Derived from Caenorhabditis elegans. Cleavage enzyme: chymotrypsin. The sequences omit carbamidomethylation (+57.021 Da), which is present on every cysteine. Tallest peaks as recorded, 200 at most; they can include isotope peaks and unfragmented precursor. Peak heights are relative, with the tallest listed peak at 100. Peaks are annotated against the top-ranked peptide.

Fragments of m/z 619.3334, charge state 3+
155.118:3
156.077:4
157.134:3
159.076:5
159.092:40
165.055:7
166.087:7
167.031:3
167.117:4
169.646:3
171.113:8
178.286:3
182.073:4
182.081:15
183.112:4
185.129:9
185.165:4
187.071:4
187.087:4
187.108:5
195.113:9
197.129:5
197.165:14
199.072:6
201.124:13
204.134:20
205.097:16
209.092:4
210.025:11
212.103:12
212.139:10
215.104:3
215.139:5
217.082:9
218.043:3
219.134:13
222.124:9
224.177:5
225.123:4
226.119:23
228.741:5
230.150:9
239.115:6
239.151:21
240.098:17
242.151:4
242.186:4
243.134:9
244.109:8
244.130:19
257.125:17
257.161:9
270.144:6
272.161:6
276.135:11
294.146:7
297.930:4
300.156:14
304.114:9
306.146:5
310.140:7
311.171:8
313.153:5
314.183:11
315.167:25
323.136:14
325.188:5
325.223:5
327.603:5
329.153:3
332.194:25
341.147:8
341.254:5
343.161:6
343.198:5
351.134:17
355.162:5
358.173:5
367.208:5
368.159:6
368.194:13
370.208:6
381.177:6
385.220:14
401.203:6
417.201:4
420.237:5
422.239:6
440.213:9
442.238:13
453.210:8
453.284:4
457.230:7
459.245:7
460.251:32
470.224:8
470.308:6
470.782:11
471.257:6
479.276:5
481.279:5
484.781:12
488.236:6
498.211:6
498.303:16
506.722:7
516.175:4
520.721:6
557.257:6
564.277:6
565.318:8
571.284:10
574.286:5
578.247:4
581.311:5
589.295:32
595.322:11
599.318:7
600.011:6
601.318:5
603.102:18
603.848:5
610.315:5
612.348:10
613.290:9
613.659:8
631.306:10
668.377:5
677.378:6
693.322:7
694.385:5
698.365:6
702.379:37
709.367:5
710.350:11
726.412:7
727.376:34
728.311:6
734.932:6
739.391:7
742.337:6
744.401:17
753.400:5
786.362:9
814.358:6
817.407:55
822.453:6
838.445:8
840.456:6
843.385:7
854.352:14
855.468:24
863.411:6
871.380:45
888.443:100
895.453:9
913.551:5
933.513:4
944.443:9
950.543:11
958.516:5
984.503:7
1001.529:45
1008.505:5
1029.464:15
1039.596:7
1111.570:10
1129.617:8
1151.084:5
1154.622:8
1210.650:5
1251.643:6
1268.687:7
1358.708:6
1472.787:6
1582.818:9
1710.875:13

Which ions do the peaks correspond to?
internal LA-CO 157.134, internal AD-CO 159.076, internal LA 185.129, internal AD 187.071, y2-NH3 187.108, y2 204.134, internal IE-CO 215.139, internal IE-H2O 225.123, b2-H2O 239.151, internal QI 242.151, internal KL 242.186, internal IE 243.134, internal DK 244.130, internal QQ 257.125, b2 257.161, internal LAD 300.156, y3-H2O 314.183, y3-NH3 315.167, y3 332.194, internal IND 343.161, internal NDK 358.173, b3-H2O 367.208, b3-NH3 368.194, internal QQI 370.208, b3 385.220, y4-H2O 442.238, y4 460.251, a4 470.308, internal INDK 471.257, b4-NH3 481.279, b8^2 484.781, b4 498.303, y10^2 565.318, y5-H2O 571.284, y5 589.295, b5-NH3 595.322, b5 612.348, precursor-NH3^3 613.659, y6 702.379, b6-H2O 709.367, b6-NH3 710.350, b6 727.376, y7 817.407, b7-NH3 838.445, b7 855.468, y8 888.443, b8-H2O 950.543, y9-NH3 984.503, y9 1001.529, b9 1039.596, y10 1129.617, b10 1154.622, y12 1358.708, y14-NH3 1582.818, y15-NH3 1710.875

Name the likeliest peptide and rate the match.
{"KQQINDKLADIEQQGK": "confident, 99%"}

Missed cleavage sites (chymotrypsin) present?
1 missed: after L8.

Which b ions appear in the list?
b2, b3, b4, b5, b6, b7, b8, b9 and b10.